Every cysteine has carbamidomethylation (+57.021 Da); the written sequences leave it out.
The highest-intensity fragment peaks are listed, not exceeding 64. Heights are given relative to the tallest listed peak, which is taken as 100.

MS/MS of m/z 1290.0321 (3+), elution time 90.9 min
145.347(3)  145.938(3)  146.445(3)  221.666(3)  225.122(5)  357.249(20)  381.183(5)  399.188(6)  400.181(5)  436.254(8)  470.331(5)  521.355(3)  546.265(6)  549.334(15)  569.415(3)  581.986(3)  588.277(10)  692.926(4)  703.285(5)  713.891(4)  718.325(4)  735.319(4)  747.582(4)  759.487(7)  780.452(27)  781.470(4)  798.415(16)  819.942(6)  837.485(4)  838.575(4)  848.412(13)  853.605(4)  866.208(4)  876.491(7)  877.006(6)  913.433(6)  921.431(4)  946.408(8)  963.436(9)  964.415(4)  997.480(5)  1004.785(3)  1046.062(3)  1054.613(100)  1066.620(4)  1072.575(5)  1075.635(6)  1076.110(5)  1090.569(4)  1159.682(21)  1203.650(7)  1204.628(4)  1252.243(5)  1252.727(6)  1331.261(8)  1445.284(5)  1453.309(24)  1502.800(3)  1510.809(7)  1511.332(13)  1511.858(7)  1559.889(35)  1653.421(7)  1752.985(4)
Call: (+42.01)-LSSSFGNLDPFGTGQPLPPLQIPQQTAQHSIVLPLK, probability 0.90
Modified residues: acetylation on the N-terminus
Formula: C177H279N45O52
Calculated monoisotopic mass: 3867.0571 Da
Bonds covered: 10 of 35
Source protein: Protein transport protein Sec31A (SEC31A, O94979)
Protein positions: 349-384
Species: Homo sapiens
Order taken from the database: L1-N7, P10-F11, G12-T13, G14-Q15, P16-L17, P18-I22, P23-V32, P34-K36
Fragment annotation: 1054.613 (y19^2) | 1559.889 (y14) | 780.452 (y14^2) | 1453.309 (y27^2) | 1159.682 (y21^2) | 357.249 (y3) | 549.334 (internal PPLQI) | 848.412 (b8) | 588.277 (internal PFGTGQ) | 963.436 (b9) | 946.408 (b9-NH3) | 436.254 (internal QPLP) | 1331.261 (y25^2) | 1510.809 (y28^2) | 399.188 (b4-H2O) | 546.265 (b5-H2O) | 470.331 (y4) | 225.122 (b2-H2O) | 1252.243 (y23^2) | 400.181 (internal GNLD) | 735.319 (b7)

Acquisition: The sample analysed here came from Homo sapiens. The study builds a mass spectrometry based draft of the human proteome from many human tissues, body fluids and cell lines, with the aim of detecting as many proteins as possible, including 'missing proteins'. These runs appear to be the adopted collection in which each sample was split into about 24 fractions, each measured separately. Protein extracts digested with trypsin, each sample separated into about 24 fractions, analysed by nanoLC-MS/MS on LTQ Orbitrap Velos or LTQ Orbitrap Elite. The proteins underwent trypsin digestion. The experiment used HCD for fragmentation.